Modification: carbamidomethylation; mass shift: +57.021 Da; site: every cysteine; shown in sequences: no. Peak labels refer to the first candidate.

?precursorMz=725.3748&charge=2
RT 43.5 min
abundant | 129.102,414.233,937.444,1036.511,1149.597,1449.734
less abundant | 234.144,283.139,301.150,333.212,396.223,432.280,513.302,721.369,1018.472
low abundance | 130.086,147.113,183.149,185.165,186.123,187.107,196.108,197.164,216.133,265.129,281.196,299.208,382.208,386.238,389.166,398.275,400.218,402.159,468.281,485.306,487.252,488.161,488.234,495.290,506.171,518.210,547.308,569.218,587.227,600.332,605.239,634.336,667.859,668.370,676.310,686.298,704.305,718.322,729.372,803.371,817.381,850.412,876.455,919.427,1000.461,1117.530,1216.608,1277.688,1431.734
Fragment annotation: 147.11 (y1 +K) | 234.14 (y2 +S) | 333.21 (y3 +V) | 432.28 (y4 +V) | 547.31 (y5 +D) | 634.34 (y6 +S) | 721.37 (y7 +S) | 850.41 (y8 +E) | 937.44 (y9 +S) | 1036.51 (y10 +V) | 1149.60 (y11 +L) | 1277.69 (y12 +K) | 667.86 (y13^2 +G) | 301.15 (b3 +DGK) | 414.23 (b4 +L) | 513.30 (b5 +V) | 600.33 (b6 +S) | 729.37 (b7 +E) | 1018.47 (b10 +SSD) | 1117.53 (b11 +V) | 1216.61 (b12 +V) | 129.10 (y1-18) | 130.09 (y1-17) | 216.13 (y2-18) | 919.43 (y9-18) | 283.14 (b3-18) | 396.22 (b4-18) | 495.29 (b5-18) | 1000.46 (b10-18) | 386.24 (a4) | 485.31 (a5) | 1449.73 (parent) | 186.12 (internal-GK) | 187.11 (internal-VS) | 299.21 (internal-GKL) | 389.17 (internal-SSDV) | 398.28 (internal-GKLV)
Ranked matches: {"DGKLVSESSDVVSK": "near certain"}
Explained intensity: 89% | Cleavages seen: 13 of 13 | Neutral mass: 1448.735 Da

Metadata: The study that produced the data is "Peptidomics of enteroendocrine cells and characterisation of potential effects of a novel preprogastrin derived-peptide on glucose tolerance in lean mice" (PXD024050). Taxon: Mus musculus. No digest: the peptides were measured without adding a protease. What were the spectra measured on? Q Exactive.